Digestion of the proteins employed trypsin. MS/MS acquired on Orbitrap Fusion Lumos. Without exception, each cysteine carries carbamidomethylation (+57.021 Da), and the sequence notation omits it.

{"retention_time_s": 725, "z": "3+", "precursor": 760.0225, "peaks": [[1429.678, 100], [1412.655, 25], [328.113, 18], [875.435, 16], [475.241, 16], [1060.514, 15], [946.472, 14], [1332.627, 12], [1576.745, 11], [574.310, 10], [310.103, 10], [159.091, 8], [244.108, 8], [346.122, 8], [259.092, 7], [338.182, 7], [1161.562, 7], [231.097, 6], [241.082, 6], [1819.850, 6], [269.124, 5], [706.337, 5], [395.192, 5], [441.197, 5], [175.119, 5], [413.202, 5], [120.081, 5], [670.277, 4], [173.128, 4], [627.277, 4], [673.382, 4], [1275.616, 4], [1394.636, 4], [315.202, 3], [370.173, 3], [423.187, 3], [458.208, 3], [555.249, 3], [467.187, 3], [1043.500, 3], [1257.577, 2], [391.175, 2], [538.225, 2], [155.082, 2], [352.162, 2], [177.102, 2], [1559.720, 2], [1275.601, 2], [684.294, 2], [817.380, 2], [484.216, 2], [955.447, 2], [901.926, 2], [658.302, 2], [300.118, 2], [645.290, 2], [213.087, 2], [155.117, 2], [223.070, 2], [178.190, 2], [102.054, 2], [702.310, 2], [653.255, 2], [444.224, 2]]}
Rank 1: EESIWGFPGNTNADSVVHYR
Assignment confidence: 99%
Theoretical neutral mass: 2277.0451 Da
Share of listed intensity explained: 83%
Cleavages seen: 17 of 19
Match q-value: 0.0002
Measured neutral mass: 2277.046 Da
Stretches of unproven order: D14-S15
Assigned peaks:
y(13)	1429.678
y(13)-NH3	1412.655
b(3)-H2O	328.113
y(7)	875.435
y(3)	475.241
y(9)	1060.514
y(8)	946.472
y(12)	1332.627
y(14)	1576.745
y(4)	574.310
Imm-W	159.091
internal-WG	244.108
b(3)	346.122
b(2)	259.092
y(2)	338.182
y(10)	1161.562
a(2)	231.097
b(2)-H2O	241.082
y(16)	1819.850
internal-PGN	269.124
y(13)-H2O 2+	706.337
b(4)-H2O	441.197
y(1)	175.119
Imm-F	120.081
b(5)-H2O	627.277
y(5)	673.382
internal-PGNT	370.173
internal-PGNTNA	555.249
internal-WGF	391.175
internal-PG	155.082
y(14)-NH3	1559.720
y(11)	1275.601
b(6)-H2O	684.294
internal-PGNTN	484.216
y(12)-NH3 2+	658.302
b(5)	645.290
a(1)	102.054
b(6)	702.310
internal-SIWG	444.224